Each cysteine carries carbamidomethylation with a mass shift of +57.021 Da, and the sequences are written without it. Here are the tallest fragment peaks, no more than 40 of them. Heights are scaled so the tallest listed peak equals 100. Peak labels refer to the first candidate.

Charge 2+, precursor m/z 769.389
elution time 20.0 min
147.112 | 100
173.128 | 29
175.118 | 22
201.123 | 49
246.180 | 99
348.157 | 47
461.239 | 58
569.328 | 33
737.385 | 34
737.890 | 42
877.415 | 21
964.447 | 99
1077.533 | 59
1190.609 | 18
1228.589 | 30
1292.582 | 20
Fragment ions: 147.112 [y1], 173.128 [a2], 201.123 [b2], 246.180 [y2], 348.157 [b3], 461.239 [b4], 737.385 [prec-CH4SO 2+], 737.890 [prec-CH4SO 2+ 13C], 877.415 [y7], 964.447 [y8], 1077.533 [y9], 1190.609 [y10], 1228.589 [b11-CH4SO], 1292.582 [b11]
Proposed sequence: VTM[+15.9949]LISGRCQ[+0.9840]EVK
Confidence: strong
Mods: oxidation on M3 and deamidation on Q10; Calculated mass: 1536.7640 Da; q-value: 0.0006; From protein: Lipocalin-1 (LCN1, P31025); Taxon: Homo sapiens; Neutral mass: 1536.763 Da; Stretches of unproven order: V1-T2, G7-E11

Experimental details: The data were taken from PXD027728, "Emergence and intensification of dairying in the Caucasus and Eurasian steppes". Species sampled: Homo sapiens. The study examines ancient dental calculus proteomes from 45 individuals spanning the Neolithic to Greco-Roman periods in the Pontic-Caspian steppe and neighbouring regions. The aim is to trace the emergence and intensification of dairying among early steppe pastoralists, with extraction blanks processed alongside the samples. Dental calculus processed by filter-aided sample preparation (FASP) modified for ancient proteins; peptides analysed by LC-MS/MS on a Q Exactive coupled to an ACQUITY UPLC M-Class system. Experimental condition: material: dental calculus. Enzyme: trypsin. Data were collected on Q Exactive.